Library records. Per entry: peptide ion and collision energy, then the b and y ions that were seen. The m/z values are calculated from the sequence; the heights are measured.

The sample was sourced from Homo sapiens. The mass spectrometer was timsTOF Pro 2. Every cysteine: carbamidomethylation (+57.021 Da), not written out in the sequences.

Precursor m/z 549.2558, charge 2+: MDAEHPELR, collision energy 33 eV
247.075 ... 345 [b2]
288.203 ... 334 [y2]
318.112 ... 342 [b3]
417.246 ... 591 [y3]
447.154 ... 293 [b4]
514.298 ... 999 [y4]
584.213 ... 401 [b5]
651.357 ... 423 [y5]
681.266 ... 238 [b6]
780.400 ... 230 [y6]
810.309 ... 141 [b7]
851.437 ... 171 [y7]
923.393 ... 200 [b8]
966.464 ... 427 [y8]

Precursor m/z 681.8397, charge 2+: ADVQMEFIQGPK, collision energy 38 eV
286.140 ... 489 [b3]
301.187 ... 780 [y3]
414.198 ... 926 [b4]
429.246 ... 562 [y4]
542.330 ... 677 [y5]
674.281 ... 916 [b6]
689.398 ... 479 [y6]
818.441 ... 572 [y7]
821.350 ... 572 [b7]
949.481 ... 510 [y8]
1062.492 ... 999 [b9]
1077.540 ... 677 [y9]
1119.514 ... 270 [b10]

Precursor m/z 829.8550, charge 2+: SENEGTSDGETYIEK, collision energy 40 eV
331.125 ... 411 [b3]
389.239 ... 588 [y3]
460.167 ... 453 [b4]
517.189 ... 504 [b5]
552.303 ... 437 [y4]
618.237 ... 327 [b6]
653.350 ... 319 [y5]
705.269 ... 663 [b7]
782.393 ... 411 [y6]
820.296 ... 453 [b8]
839.415 ... 655 [y7]
954.441 ... 168 [y8]
1041.474 ... 999 [y9]
1107.407 ... 235 [b11]
1142.521 ... 479 [y10]
1199.543 ... 579 [y11]
1270.471 ... 353 [b12]
1328.585 ... 445 [y12]

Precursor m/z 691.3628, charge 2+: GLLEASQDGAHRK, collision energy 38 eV
413.239 ... 612 [b4]
440.273 ... 639 [y3]
511.310 ... 729 [y4]
568.331 ... 558 [y5]
683.358 ... 999 [y6]
811.417 ... 108 [y7]
814.394 ... 549 [b8]
898.449 ... 459 [y8]
969.486 ... 783 [y9]
1098.529 ... 594 [y10]
1211.613 ... 540 [y11]

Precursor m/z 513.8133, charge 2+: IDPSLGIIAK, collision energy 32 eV
218.150 ... 616 [y2]
331.234 ... 344 [y3]
444.318 ... 311 [y4]
501.340 ... 474 [y5]
614.424 ... 707 [y6]
696.393 ... 305 [b7]
701.456 ... 921 [y7]
798.508 ... 999 [y8]
880.514 ... 396 [b9]
913.535 ... 389 [y9]

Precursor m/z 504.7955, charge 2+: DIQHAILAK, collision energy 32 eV
218.150 ... 189 [y2]
229.118 ... 227 [b2]
331.234 ... 397 [y3]
357.177 ... 256 [b3]
444.318 ... 272 [y4]
494.236 ... 327 [b4]
515.355 ... 739 [y5]
565.273 ... 817 [b5]
652.414 ... 999 [y6]
678.357 ... 759 [b6]
780.473 ... 455 [y7]
791.441 ... 906 [b7]
862.478 ... 698 [b8]
893.557 ... 263 [y8]

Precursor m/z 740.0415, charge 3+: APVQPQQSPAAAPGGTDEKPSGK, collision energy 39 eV
388.219 ... 154 [y4]
396.224 ... 291 [b4]
493.277 ... 250 [b5]
516.314 ... 196 [y5]
536.767 ... 999 [y11(2+)]
572.286 ... 366 [y12(2+)]
607.804 ... 516 [y13(2+)]
621.336 ... 287 [b6]
645.357 ... 208 [y6]
691.849 ... 375 [y15(2+)]
735.365 ... 96 [y16(2+)]
749.394 ... 221 [b7]
760.384 ... 37 [y7]
836.426 ... 466 [b8]
861.431 ... 312 [y8]
911.950 ... 437 [y19(2+)]
918.453 ... 225 [y9]
933.479 ... 158 [b9]
975.474 ... 516 [y10]
975.979 ... 270 [y20(2+)]
1004.516 ... 358 [b10]
1072.527 ... 824 [y11]
1075.553 ... 400 [b11]
1143.564 ... 246 [y12]
1146.590 ... 391 [b12]
1285.638 ... 200 [y14]
1382.691 ... 275 [y15]
1469.723 ... 187 [y16]